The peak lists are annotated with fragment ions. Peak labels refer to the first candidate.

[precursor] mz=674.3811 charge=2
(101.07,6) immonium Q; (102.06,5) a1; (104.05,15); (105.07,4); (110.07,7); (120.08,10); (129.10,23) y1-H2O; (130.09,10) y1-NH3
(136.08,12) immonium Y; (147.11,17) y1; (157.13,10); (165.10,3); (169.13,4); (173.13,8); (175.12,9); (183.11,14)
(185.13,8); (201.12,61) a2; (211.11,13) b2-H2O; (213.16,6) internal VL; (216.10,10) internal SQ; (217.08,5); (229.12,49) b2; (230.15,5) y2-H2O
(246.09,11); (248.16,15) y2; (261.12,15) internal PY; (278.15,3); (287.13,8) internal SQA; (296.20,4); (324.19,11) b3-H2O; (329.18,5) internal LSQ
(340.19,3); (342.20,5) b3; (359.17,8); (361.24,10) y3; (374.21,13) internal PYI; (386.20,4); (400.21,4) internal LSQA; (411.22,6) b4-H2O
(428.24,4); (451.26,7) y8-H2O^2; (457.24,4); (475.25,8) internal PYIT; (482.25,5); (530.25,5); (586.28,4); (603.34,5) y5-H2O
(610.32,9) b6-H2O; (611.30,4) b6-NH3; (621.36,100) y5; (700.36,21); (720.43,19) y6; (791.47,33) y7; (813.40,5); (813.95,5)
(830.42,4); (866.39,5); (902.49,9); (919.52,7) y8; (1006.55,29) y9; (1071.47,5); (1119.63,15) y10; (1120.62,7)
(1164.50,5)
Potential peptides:
* EVLSQAVPYITK | 99%
PTMs: none | Calculated monoisotopic mass: 1346.7446 Da | Precursor error: +2.3 ppm | Protein match: Glycerol-3-phosphate dehydrogenase [NAD(P)+] (gpsA, A0ABM5LY45) | Organism: Bacillus atrophaeus | Precursor neutral mass: 1346.748 Da | Stretches of unproven order: E1-V2, P8-Y9

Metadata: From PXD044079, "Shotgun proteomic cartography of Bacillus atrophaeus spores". Organism of origin: Bacillus atrophaeus ATCC 9372. Conditions of this sample: strain: ATCC 9372; material: spores; extract: SDS-PAGE single band, trypsin digest. Protein digestion was performed with trypsin. Mass spectrometer used: Q Exactive HF.